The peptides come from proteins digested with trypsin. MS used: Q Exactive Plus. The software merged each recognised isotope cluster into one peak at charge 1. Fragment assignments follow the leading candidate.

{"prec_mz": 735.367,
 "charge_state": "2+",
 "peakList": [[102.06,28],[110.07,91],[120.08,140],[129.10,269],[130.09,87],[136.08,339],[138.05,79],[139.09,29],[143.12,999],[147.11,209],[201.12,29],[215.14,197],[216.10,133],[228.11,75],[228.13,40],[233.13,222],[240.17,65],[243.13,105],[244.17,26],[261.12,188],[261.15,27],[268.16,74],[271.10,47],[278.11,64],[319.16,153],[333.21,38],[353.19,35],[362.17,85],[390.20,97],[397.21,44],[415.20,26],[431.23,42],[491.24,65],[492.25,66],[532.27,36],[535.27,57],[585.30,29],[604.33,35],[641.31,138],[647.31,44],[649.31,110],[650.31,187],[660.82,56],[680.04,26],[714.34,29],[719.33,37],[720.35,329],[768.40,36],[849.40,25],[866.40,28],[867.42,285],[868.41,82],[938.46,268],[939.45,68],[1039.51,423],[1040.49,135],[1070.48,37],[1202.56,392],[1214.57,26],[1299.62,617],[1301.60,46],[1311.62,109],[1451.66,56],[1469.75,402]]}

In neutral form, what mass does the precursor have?
From (m/z − 1.00728) × 2 we get 1468.719 Da.

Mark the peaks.
147.11 → y1 +K
333.21 → y3 +SV
535.27 → y5 +SD
649.31 → y6 +N
720.35 → y7 +A
867.42 → y8 +F
938.46 → y9 +A
1039.51 → y10 +T
1202.56 → y11 +Y
1299.62 → y12 +P
650.31 → y12(2+)
268.16 → b2 +(cam)-LP
431.23 → b3 +Y
532.27 → b4 +T
129.10 → y1-H2O
130.09 → y1-NH3
641.31 → y12-H2O(2+)
585.30 → b5-H2O
143.12 → a1
240.17 → a2
233.13 → int PY-CO
261.12 → int PY
362.17 → int PYT
120.08 → imm(F)
136.08 → imm(Y)

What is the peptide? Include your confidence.
(cam)-LPYTAFANSDSVK
Reliability: 0.85

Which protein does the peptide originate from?
Do/DeqQ family serine protease (SAMN05444388_102658, A0A1M5JSQ4), residues 163 to 175 (shared; other genes: 1).

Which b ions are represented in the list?
b2, b3 and b4.

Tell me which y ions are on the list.
y1, y3, y5, y6, y7, y8, y9, y10, y11 and y12.